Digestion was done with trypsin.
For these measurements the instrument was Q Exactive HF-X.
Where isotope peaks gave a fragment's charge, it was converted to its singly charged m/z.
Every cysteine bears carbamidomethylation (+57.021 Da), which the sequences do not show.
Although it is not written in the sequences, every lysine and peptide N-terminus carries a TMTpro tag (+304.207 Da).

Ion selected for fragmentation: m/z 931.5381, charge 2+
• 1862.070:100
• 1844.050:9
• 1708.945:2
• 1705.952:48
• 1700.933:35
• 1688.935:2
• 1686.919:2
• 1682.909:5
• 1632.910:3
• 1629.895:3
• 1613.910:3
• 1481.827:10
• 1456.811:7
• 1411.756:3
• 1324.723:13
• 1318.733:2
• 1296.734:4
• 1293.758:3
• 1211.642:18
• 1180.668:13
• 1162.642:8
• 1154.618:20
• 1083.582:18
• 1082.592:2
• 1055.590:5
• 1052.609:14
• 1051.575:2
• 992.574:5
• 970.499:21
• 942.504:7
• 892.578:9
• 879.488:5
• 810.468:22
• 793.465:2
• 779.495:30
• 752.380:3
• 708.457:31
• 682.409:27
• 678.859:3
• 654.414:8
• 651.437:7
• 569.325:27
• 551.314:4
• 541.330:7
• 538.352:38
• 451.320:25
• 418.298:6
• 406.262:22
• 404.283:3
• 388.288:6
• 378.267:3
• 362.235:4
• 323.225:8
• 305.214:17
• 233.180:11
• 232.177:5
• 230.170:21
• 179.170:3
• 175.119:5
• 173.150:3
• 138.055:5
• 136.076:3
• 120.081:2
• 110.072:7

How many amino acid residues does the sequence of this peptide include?
Number of residues: 11.

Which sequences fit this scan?
TYIQCIAGISK, 0.99

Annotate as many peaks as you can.
136.076 imm Y
305.214 whole tag
378.267 a1
406.262 b1
451.320 y1
538.352 y2
541.330 a2
551.314 b2-H2O
569.325 b2
651.437 y3
654.414 a3
682.409 b3
708.457 y4
779.495 y5
810.468 b4
892.578 y6
942.504 a5
970.499 b5
1052.609 y7
1055.590 a6
1083.582 b6
1154.618 b7
1180.668 y8
1211.642 b8
1293.758 y9
1296.734 a9
1324.723 b9
1411.756 b10
1456.811 y10
1862.070 precursor

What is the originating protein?
Cullin-associated NEDD8-dissociated protein 1-like (LOC103051252, A0A9F5MQ10), residues 233 to 243.

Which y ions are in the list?
y1, y2, y3, y4, y5, y6, y7, y8, y9 and y10.

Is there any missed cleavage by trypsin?
The peptide contains none.

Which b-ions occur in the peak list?
b1, b2, b3, b4, b5, b6, b7, b8, b9 and b10.